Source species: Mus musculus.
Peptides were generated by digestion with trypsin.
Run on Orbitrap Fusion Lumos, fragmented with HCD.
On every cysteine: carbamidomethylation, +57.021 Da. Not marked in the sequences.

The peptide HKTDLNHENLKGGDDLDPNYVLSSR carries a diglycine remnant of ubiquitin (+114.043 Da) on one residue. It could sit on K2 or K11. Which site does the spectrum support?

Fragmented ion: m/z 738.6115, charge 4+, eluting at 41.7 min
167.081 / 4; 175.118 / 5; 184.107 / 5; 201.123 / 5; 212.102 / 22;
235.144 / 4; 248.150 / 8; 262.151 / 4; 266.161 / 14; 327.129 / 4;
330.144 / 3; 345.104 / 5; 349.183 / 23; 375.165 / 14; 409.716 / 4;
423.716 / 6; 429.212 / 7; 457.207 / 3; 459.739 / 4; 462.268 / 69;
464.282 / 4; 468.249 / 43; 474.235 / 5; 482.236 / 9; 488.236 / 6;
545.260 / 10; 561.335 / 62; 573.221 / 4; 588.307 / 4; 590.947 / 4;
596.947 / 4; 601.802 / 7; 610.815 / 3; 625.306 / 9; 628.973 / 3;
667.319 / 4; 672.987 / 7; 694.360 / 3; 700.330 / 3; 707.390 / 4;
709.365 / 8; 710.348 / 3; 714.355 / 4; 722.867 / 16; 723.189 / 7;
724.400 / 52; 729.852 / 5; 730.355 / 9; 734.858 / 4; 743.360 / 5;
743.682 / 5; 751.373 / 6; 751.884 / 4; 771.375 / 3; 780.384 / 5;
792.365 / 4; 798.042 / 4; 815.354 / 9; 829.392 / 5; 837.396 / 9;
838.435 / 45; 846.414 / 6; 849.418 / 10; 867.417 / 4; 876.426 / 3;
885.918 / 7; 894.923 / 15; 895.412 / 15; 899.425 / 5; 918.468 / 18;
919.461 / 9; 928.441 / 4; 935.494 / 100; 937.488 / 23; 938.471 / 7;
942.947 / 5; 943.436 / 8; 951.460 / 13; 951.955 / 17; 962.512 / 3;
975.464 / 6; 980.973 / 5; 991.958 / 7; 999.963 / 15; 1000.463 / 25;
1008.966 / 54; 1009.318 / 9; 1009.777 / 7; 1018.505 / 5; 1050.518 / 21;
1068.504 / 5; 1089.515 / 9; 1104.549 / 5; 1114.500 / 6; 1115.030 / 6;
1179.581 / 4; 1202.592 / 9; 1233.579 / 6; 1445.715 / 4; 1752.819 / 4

The evidence from b2 at 266.161, b4 at 482.236 and b10 at 1202.592 fits K11 and not K2. Localized to K11: HKTDLNHENLK[+114.0429]GGDDLDPNYVLSSR.

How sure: secure
Annotation: 175.118 = y1 | 262.151 = y2 | 349.183 = y3 | 462.268 = y4 | 561.335 = y5 | 724.400 = y6 | 838.435 = y7 | 935.494 = y8 | 468.249 = y8 2+ | 1050.518 = y9 | 266.161 = b2 | 184.107 = b3 2+ | 482.236 = b4 | 709.365 = b6 | 846.414 = b7 | 423.716 = b7 2+ | 975.464 = b8 | 488.236 = b8 2+ | 1089.515 = b9 | 545.260 = b9 2+ | 1202.592 = b10 | 601.802 = b10 2+ | 722.867 = b11 2+ | 751.373 = b12 2+ | 837.396 = b14 2+ | 894.923 = b15 2+ | 596.947 = b15 3+ | 951.460 = b16 2+ | 1008.966 = b17 2+ | 672.987 = b17 3+ | 1114.500 = b19 2+ | 743.360 = b19 3+ | 918.468 = y8-NH3 | 459.739 = y8-NH3 2+ | 248.150 = b2-H2O | 829.392 = b7-NH3 | 714.355 = b11-NH3 2+ | 771.375 = b13-NH3 2+ | 885.918 = b15-H2O 2+ | 942.947 = b16-NH3 2+ | 999.963 = b17-H2O 2+ | 1000.463 = b17-NH3 2+ | 201.123 = internal-LS | 212.102 = internal-PN | 327.129 = internal-DPN | 345.104 = internal-GGDD | 375.165 = internal-PNY | 474.235 = internal-PNYV | 951.955 = b16 2+ isotope